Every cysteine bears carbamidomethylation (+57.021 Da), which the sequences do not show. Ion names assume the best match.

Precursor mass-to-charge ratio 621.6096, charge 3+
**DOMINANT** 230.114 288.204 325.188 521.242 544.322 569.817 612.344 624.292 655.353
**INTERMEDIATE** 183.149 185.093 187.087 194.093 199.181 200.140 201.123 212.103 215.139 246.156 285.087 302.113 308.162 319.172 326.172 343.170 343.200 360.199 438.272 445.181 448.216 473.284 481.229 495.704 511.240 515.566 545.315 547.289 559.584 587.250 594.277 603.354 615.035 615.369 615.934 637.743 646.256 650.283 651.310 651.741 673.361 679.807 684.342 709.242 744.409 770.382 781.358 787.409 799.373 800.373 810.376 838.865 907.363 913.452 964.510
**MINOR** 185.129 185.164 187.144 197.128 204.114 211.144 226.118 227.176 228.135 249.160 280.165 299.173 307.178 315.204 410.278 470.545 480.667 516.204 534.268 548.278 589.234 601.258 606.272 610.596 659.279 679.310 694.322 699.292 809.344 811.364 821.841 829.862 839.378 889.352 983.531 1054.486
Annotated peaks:
246.156,y2 +AR
360.199,y3 +N
473.284,y4 +L
544.322,y5 +A
673.361,y6 +E
787.409,y7 +N
983.531,y9 +PV
624.292,y11++ +PE[Cation:Ca]
781.358,y13++ +WQ
521.242,y13+++
838.865,y14++ +D
559.584,y14+++
302.113,b2 +WD
343.170,y3-NH3
655.353,y6-H2O
770.382,y7-NH3
679.310,y12-H2O++
679.807,y12-NH3++
829.862,y14-H2O++
615.934,p-NH3+++
299.173,int ALN
Putative peptide: WDWQPEPVNEALNAR and a calcium ion in place of two protons (+37.947 Da), position not fixed by the fragments [0.90]
Neutral mass: 1861.807 Da

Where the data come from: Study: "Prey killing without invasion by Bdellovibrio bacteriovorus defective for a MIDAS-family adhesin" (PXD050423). Conditions of this sample: organism: Escherichia coli prey with Bdellovibrio bacteriovorus predator; strain: B. bacteriovorus HD100 Δbd0875 on E. coli S17-1; material: empty bdelloplasts enriched by Percoll gradient; genotype: predator deletion of bd0875 (MIDAS adhesin). Digested with trypsin. Fragment spectra were generated by HCD and measured on Q Exactive.